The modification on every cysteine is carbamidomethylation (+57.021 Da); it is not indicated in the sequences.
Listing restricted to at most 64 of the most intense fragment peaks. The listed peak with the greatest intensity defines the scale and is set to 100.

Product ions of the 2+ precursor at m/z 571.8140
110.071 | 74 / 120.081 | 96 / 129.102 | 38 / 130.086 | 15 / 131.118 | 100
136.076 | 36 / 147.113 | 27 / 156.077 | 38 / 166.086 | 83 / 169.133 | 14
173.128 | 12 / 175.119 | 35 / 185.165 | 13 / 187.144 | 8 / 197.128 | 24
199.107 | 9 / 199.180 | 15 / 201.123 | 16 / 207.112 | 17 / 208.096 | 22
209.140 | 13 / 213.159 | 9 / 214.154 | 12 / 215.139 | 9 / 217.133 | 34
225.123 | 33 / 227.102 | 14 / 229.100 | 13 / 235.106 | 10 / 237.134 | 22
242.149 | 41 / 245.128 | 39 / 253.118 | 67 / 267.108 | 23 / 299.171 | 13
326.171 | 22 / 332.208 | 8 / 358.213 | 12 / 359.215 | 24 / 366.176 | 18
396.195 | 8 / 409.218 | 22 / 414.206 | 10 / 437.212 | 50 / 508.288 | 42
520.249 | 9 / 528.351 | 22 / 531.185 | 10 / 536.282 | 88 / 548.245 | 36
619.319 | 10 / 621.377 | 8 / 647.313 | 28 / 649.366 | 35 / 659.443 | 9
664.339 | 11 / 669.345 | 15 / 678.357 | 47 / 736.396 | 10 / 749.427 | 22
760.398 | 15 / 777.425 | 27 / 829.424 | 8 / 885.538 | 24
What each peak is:
y1 +F	166.086
y2 +S	253.118
b2 +LQ	242.149
b3 +G	299.171
b6 +LEH	678.357
b7 +V	777.425
y2-18	235.106
b2-17	225.123
b7-17	760.398
a2	214.154
a7	749.427
int EHV	366.176
int GLEH	437.212
imm. H	110.071
imm. F	120.081
Proposed peptides: {"LQGLEHVISF": "confident, 99%"}
Modifications: none; Chemical formula: C53H83N13O15; Theoretical neutral mass: 1141.6132 Da; Precursor mass error: +0.3 ppm; Observed mass: 1141.613 Da; Specificity: one end was not made by the enzyme; Order not shown by the fragments: L1-Q2, L4-H6

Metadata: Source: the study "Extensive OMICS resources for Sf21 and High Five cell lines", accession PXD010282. Species in the dataset: Spodoptera frugiperda and Trichoplusia ni. Conditions of this sample: strain: Sf21; material: cells; extract: tryptic peptides, high pH reversed-phase prefractionated; method: MaxQuant Andromeda peak list, HCD FTMS. Proteins were proteolysed with trypsin. Charge deconvolution was applied to those fragments whose charge was readable.